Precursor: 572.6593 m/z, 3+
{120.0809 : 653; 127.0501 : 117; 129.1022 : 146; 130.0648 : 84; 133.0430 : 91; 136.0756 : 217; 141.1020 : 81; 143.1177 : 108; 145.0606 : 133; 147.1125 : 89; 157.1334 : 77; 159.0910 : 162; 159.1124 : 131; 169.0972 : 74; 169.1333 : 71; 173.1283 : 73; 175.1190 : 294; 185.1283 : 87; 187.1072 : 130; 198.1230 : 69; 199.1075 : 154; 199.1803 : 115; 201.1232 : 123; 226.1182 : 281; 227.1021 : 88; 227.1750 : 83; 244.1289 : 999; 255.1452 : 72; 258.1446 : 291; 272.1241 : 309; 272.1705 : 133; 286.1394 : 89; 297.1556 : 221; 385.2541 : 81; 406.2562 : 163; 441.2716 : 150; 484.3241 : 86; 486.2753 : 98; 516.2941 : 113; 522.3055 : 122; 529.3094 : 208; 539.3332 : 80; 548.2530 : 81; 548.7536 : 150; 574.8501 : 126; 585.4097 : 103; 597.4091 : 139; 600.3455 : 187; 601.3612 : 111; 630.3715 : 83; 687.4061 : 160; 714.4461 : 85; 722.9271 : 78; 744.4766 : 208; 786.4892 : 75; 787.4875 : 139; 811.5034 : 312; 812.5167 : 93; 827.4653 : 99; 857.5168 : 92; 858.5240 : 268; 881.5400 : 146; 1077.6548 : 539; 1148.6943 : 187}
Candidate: (+57.02)-DVAPQAPVHFLVIPR
Est. probability: 65%
Runners-up: D(+57.02)VAPQAPVHFLVIPR - 5%; anything else - 30%
Too few site-determining ions to place the modification firmly.
Matched peaks for the leading candidate: 244.13 a(2), 120.08 immonium F, 1077.65 y(9), 272.12 b(2), 175.12 y(1), 226.12 internal-PQ, 297.16 internal-APQ, 744.48 y(6), 1148.69 y(10), 687.41 y(12) 2+, 441.27 y(7) 2+, 881.54 y(7), 597.41 y(5), 272.17 y(2), 145.06 a(1), 574.85 y(10) 2+, 484.32 y(4), 630.37 y(11)-NH3 2+, 385.25 y(3), 141.10 internal-AP-CO, 539.33 y(9) 2+, 722.93 y(13) 2+, 169.10 internal-AP, 255.15 y(2)-NH3, 198.12 internal-PQ-CO

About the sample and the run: Species sampled: Mus musculus. Conditions of this sample: genotype: wild type. The digesting enzyme was trypsin. The instrument in this experiment was Q Exactive Plus; ions were fragmented by HCD.